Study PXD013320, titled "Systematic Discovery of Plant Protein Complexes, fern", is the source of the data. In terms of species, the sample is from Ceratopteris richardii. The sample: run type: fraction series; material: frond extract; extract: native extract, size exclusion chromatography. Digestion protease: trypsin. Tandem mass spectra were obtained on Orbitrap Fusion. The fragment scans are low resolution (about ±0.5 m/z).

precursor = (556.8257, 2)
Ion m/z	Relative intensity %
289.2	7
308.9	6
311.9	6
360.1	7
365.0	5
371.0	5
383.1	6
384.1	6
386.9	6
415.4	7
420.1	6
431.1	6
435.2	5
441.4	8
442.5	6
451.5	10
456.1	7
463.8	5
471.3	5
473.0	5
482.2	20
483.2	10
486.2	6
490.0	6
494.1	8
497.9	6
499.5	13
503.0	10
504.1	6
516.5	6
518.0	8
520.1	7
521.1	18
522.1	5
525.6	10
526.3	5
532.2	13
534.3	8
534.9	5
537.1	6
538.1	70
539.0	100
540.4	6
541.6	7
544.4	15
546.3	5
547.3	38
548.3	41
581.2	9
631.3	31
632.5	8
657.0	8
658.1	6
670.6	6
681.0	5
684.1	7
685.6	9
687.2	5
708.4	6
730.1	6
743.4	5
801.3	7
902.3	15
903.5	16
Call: PLTAVVTAAGGR 99%
Formula: C48H85N15O15; Monoisotopic mass: 1111.6350 Da; Error: +1.7 ppm; Intensity explained: 22%; Bond coverage: 8 of 11; Protein match: 3-phosphoshikimate 1-carboxyvinyltransferase (KP509_01G111800, A0A8T2VGE4); Residues: 183-194; Protein's organism: Ceratopteris richardii; Order not fixed by the main ion series: P1-L2, G10-R12
Fragment assignments:
ion	m/z
y3	289.2
y4	360.1
y5	431.1
y6	532.2
y7	631.3
y9	801.3
y10	902.3
b4	383.1
b5	482.2
b6	581.2
parent-H2O++	547.3